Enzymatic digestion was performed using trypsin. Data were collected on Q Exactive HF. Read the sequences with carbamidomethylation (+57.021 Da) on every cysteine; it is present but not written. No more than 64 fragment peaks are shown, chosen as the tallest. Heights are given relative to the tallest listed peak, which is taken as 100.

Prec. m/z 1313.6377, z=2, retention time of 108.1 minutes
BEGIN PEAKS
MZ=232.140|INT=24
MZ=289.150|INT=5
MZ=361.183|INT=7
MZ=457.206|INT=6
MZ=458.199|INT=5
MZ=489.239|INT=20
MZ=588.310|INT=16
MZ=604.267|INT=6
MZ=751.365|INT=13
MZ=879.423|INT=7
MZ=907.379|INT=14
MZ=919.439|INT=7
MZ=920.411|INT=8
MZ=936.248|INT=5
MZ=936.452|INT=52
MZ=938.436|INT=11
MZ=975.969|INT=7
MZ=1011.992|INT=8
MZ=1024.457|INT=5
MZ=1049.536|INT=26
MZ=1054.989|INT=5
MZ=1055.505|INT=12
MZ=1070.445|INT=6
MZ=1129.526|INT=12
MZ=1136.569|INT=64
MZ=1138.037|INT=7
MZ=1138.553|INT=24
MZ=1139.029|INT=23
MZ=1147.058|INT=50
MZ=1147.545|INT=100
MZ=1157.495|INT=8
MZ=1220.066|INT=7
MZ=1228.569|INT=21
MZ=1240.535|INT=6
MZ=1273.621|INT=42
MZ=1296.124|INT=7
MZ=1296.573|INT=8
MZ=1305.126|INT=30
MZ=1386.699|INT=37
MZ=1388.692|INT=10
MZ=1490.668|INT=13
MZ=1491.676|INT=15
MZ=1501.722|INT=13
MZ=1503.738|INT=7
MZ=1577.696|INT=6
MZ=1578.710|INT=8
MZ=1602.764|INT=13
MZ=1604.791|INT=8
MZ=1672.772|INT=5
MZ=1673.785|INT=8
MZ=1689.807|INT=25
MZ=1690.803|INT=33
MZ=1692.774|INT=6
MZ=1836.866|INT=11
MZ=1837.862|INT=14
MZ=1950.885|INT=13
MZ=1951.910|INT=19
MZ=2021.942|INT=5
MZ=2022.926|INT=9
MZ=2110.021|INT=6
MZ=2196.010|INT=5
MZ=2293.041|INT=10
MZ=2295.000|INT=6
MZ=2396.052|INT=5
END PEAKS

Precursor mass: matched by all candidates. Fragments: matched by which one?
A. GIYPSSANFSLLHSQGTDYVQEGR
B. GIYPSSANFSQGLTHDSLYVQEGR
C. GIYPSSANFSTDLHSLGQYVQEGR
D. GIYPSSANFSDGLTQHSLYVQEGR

Answer: C

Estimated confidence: probable
Ions assigned: {"232.14": "y2", "361.18": "y3", "489.24": "y4", "588.31": "y5", "604.27": "int. PSSANF", "751.37": "y6", "879.42": "y7", "919.44": "b9-H2O", "920.41": "b9-NH3", "936.45": "y8", "938.44": "b18++", "975.97": "y17++", "1024.46": "b10", "1049.54": "y9", "1054.99": "y19++", "1136.57": "y10", "1138.04": "y21-H2O++", "1138.55": "y21-NH3++", "1147.06": "y21++", "1220.07": "y22-NH3++", "1228.57": "y22++", "1240.54": "b12", "1273.62": "y11", "1305.13": "parent-NH3++", "1386.70": "y12", "1490.67": "b14", "1491.68": "b14 13C", "1501.72": "y13", "1577.70": "b15", "1578.71": "b15 13C", "1602.76": "y14", "1672.77": "b16-H2O", "1673.79": "b16-NH3", "1689.81": "y15", "1690.80": "b16", "1836.87": "y16", "1837.86": "y16 13C", "1950.89": "y17", "2021.94": "y18", "2196.01": "y20", "2293.04": "y21"}